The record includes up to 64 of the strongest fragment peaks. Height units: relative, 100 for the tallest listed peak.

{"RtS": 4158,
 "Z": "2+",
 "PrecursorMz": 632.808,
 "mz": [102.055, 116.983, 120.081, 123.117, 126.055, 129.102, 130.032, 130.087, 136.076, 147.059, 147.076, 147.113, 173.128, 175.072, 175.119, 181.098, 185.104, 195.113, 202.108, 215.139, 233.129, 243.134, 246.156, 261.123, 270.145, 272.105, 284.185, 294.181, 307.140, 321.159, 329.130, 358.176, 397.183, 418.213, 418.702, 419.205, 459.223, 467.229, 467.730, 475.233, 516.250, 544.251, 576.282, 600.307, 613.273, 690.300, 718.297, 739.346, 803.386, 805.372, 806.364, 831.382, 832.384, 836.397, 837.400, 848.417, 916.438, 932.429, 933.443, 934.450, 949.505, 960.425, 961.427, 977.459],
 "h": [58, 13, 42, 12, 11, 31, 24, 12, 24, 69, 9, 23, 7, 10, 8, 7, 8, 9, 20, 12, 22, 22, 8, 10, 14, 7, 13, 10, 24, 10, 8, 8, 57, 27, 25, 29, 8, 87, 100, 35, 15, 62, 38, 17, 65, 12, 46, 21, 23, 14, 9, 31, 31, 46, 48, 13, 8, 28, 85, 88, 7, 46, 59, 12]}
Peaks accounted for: y1 = 147.113; y2 = 294.181; y6 = 848.417; y7 = 977.459; b2 = 175.072; y1-H2O = 129.102; y1-NH3 = 130.087; y7-NH3 = 960.425; b3-H2O = 270.145; a2 = 147.076; immonium E = 102.055; immonium F = 120.081; immonium Y = 136.076
Best candidate: SSLEYDYLFK (confidence 90%)
Modifications: none | Chemical formula: C60H85N11O19 | Share of listed intensity explained: 17% | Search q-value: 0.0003 | Neutral mass: 1263.601 Da

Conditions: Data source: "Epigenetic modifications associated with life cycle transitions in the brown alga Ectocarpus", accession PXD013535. Sample: Ectocarpus siliculosus. Histones acid-extracted from isolated nuclei, TCA-precipitated, separated on 14% SDS-PAGE; bands excised and digested with trypsin/LysC (or chymotrypsin, ArgC, elastase); nanoLC-MS/MS on Q Exactive HF-X or TripleTOF 6600, Mascot search. Recorded for this sample: strain: Ec32; material: histones from isolated nuclei; extract: acid-extracted histones, SDS-PAGE gel band, protease digest. enzyme=trypsin. For these measurements the instrument was Q Exactive HF-X and fragmentation was done by HCD.